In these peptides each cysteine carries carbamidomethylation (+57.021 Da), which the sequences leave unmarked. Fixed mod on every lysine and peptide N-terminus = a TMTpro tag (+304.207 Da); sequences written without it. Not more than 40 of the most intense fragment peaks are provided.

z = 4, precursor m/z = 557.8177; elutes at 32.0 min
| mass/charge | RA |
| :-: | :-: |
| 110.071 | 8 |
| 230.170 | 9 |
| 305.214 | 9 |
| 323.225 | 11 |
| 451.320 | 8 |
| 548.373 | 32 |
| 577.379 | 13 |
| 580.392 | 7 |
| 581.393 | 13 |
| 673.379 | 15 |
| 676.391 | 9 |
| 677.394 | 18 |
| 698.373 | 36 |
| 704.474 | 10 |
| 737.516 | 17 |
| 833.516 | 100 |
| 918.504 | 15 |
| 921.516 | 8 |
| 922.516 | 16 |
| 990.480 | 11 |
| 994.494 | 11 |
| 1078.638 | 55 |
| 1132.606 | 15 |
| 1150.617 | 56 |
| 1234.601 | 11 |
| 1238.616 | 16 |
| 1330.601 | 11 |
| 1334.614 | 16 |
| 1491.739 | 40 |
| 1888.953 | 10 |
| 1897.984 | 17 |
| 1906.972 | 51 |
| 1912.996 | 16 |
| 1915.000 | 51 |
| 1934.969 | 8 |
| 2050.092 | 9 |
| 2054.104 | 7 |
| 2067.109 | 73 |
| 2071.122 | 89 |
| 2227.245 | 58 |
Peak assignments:
451.320,y1
548.373,y2
704.474,y3
833.516,y4
1150.617,y6
1491.739,y9
737.516,b1
1078.638,b4
698.373,b6^2+
1132.606,y6-H2O
305.214,tag ion
Rank 1: KPEDW[Oxidation]DERPK
Certainty: 75%
Other possibilities: other, probability 25%
Neutral mass: 2227.242 Da

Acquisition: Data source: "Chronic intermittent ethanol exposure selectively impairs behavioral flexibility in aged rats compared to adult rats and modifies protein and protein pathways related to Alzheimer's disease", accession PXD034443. The sample under study is from Rattus norvegicus. Sample details: material: hippocampus; time: aged (70 weeks old at start); tmt mix: ethanol gavage and water gavage rats; fraction: 1. The peptides come from proteins digested with trypsin. The instrument was Q Exactive HF.